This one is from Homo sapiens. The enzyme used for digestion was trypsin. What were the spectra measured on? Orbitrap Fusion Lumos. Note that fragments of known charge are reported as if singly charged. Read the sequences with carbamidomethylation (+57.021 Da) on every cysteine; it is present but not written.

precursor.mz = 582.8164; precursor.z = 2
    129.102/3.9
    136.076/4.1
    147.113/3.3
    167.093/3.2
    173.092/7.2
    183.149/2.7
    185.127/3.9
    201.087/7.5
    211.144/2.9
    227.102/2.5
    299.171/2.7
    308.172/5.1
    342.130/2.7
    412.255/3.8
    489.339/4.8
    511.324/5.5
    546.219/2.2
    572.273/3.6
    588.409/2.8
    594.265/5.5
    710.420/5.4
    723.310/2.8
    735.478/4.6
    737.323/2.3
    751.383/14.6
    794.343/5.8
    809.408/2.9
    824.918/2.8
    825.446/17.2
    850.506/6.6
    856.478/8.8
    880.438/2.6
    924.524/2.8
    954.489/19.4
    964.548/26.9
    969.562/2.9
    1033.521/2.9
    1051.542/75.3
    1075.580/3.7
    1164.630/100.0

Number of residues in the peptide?
The peptide is 10 residues long.

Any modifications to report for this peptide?
Yes, a heavy SILAC label on R10.

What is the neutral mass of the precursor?
That works out to 1163.618 Da: (m/z − 1.00728) × 2.

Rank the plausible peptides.
LPEDQAVINR(+10.01) (prob. 99%)

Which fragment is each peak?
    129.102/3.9 n/a
    136.076/4.1 n/a
    147.113/3.3 n/a
    167.093/3.2 n/a
    173.092/7.2 n/a
    183.149/2.7 a2
    185.127/3.9 y1
    201.087/7.5 n/a
    211.144/2.9 b2
    227.102/2.5 n/a
    299.171/2.7 y2
    308.172/5.1 n/a
    342.130/2.7 PED internal
    412.255/3.8 y3
    489.339/4.8 n/a
    511.324/5.5 y4
    546.219/2.2 n/a
    572.273/3.6 n/a
    588.409/2.8 n/a
    594.265/5.5 n/a
    710.420/5.4 y6
    723.310/2.8 n/a
    735.478/4.6 n/a
    737.323/2.3 n/a
    751.383/14.6 n/a
    794.343/5.8 n/a
    809.408/2.9 n/a
    824.918/2.8 n/a
    825.446/17.2 y7
    850.506/6.6 n/a
    856.478/8.8 n/a
    880.438/2.6 n/a
    924.524/2.8 n/a
    954.489/19.4 y8
    964.548/26.9 n/a
    969.562/2.9 n/a
    1033.521/2.9 n/a
    1051.542/75.3 y9
    1075.580/3.7 n/a
    1164.630/100.0 precursor

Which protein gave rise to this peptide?
Dihydroorotate dehydrogenase (quinone), mitochondrial (DHODH, Q02127), residues 136 to 145.

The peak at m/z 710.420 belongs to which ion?
At m/z 710.420 the ion is y6, which denotes the last 6 residues (QAVINR), charge 1+.

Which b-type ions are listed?
b2.

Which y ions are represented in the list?
y1, y2, y3, y4, y6, y7, y8 and y9.